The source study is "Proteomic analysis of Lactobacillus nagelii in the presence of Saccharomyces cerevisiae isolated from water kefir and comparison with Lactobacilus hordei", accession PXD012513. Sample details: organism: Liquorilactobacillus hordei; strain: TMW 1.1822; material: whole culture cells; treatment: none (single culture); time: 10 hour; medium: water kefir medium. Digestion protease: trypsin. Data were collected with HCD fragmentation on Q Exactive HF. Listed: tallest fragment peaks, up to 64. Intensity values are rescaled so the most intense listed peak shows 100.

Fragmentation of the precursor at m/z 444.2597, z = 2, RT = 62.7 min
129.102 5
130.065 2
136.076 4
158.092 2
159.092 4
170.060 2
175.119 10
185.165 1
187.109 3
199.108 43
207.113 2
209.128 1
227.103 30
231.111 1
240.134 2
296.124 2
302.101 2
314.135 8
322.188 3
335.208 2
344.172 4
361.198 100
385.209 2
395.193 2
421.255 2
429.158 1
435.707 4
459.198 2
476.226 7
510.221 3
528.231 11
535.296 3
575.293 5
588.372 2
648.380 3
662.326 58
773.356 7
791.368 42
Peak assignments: [(175.119, "y1 +R"), (322.188, "y2 +F"), (421.255, "y3 +V"), (535.296, "y4 +N"), (648.380, "y5 +L"), (240.134, "b2 +[-17.0265]-QK"), (158.092, "y1-NH3"), (335.208, "b3-H2O")]
Likeliest peptide: [-17.0265]-QKLNVFR (confidence 90%)
Formula: C41H66N12O10 | Calculated monoisotopic mass: 886.5025 Da | Mass error: +2.7 ppm | Bonds covered: 5 of 6 | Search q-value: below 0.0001 | Precursor neutral mass: 886.505 Da | Order not shown by the fragments: Q1-K2